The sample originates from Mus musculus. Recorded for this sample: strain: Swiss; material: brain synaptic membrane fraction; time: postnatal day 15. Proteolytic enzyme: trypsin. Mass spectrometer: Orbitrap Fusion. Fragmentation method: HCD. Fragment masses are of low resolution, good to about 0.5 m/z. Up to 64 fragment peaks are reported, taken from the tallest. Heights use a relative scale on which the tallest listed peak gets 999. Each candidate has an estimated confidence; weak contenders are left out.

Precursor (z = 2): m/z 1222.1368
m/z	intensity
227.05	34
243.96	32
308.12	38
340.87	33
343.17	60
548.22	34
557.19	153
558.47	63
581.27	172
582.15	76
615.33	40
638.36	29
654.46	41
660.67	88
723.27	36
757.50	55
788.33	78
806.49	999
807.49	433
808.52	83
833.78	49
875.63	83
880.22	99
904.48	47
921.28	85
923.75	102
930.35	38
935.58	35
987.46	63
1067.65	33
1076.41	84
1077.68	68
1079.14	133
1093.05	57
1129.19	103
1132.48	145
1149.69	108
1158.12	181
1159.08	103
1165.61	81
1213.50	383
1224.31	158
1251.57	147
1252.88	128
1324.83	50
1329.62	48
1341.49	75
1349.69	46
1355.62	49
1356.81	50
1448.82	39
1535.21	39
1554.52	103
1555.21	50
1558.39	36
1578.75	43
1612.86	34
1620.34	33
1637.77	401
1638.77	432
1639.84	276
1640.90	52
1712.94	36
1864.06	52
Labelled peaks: 343.17 b3, 581.27 y5, 582.15 y5 isotope, 788.33 y7-H2O, 806.49 y7, 807.49 y7 isotope, 904.48 y8-NH3, 921.28 y8, 1213.50 prec-H2O 2+, 1251.57 b11, 1355.62 y12, 1356.81 y12 isotope, 1637.77 b15, 1638.77 b15 isotope
Call: VRSPPSYSTLYPSSDPKPSHLK, fairly confident
Mods: none
Chemical formula: C110H171N29O34
Explained intensity: 48%
Bonds covered: 6 of 21
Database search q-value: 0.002
Residues the ladder does not order: V1-S3, P4-L10, P12-S14, P16-K17, P18-K22